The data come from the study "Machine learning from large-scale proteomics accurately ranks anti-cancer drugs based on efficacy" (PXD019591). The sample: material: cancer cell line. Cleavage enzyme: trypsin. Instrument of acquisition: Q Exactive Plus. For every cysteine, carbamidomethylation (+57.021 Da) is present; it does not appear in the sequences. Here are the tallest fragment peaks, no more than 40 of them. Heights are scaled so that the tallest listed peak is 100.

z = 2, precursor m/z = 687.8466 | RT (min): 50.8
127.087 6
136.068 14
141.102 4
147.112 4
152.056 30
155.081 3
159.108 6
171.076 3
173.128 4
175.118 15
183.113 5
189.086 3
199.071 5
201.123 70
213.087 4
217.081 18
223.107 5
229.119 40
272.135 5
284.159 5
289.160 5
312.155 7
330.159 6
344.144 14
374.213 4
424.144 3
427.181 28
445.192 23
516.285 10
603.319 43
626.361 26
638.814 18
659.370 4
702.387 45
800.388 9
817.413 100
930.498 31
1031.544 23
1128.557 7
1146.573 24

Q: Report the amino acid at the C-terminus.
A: Arginine, symbol R.

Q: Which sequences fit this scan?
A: DLDTIDVSNLNR
ID confidence: 99%

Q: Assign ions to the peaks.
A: 175.12 [y1] | 189.09 [int. DT-28] | 199.07 [int. DT-18] | 201.12 [a2] | 217.08 [int. DT] | 229.12 [b2] | 272.14 [y2-17] | 289.16 [y2] | 344.14 [b3] | 427.18 [b4-18] | 445.19 [b4] | 516.29 [y4] | 603.32 [y5] | 702.39 [y6] | 800.39 [y7-17] | 817.41 [y7] | 930.50 [y8] | 1031.54 [y9] | 1128.56 [y10-18] | 1146.57 [y10]

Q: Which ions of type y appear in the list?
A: y1, y2, y4, y5, y6, y7, y8, y9 and y10.

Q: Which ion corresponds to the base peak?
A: Ion: y7. m/z: 817.413. Corresponds to the last 7 residues (DVSNLNR), charge 1+.